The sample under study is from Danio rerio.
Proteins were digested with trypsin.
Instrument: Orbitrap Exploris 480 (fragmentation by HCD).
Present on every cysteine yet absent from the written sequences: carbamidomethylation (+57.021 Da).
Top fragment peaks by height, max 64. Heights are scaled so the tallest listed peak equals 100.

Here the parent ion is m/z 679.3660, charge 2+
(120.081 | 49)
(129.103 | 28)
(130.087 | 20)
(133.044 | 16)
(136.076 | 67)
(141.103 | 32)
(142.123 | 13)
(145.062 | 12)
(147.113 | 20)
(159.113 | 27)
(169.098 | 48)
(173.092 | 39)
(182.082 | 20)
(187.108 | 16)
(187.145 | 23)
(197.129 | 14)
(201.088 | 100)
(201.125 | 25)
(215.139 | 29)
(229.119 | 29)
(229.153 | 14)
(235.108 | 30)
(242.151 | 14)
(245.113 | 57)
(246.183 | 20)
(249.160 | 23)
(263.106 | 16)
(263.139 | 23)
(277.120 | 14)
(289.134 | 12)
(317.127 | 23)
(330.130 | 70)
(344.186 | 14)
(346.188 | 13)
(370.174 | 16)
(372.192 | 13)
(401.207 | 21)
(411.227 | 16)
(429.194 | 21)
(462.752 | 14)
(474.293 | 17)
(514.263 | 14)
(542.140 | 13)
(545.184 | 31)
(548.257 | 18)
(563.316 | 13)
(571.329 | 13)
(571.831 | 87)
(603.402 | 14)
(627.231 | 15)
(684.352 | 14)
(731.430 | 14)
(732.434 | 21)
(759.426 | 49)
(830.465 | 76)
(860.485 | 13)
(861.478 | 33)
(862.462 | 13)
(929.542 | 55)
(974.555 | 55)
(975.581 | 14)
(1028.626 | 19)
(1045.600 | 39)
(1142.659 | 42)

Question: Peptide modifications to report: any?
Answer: The answer is no.

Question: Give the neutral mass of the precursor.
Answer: 1356.717 Da, from (m/z − 1.00728) × 2.

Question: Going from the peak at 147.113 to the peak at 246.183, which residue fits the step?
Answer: The peaks are 99.070 apart, matching valine (V) with residue mass 99.068.

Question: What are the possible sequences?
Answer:
#1 AEEVAVGDLVEVK (95%)

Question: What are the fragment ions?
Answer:
* 147.113 = y1
* 246.183 = y2
* 474.293 = y4
* 759.426 = y7
* 929.542 = y9
* 201.088 = b2
* 330.130 = b3
* 429.194 = b4
* 129.103 = y1-H2O
* 130.087 = y1-NH3
* 229.153 = y2-NH3
* 173.092 = a2
* 401.207 = a4

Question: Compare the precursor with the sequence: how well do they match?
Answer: The deviation from the calculated m/z of 679.3641 is +2.8 ppm.

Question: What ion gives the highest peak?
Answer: The peak at m/z 201.088 is the ion b2, which here means the first 2 residues (AE), charge 1+.

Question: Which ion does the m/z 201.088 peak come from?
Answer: m/z 201.088 is due to b2, that is, the first 2 residues (AE), charge 1+.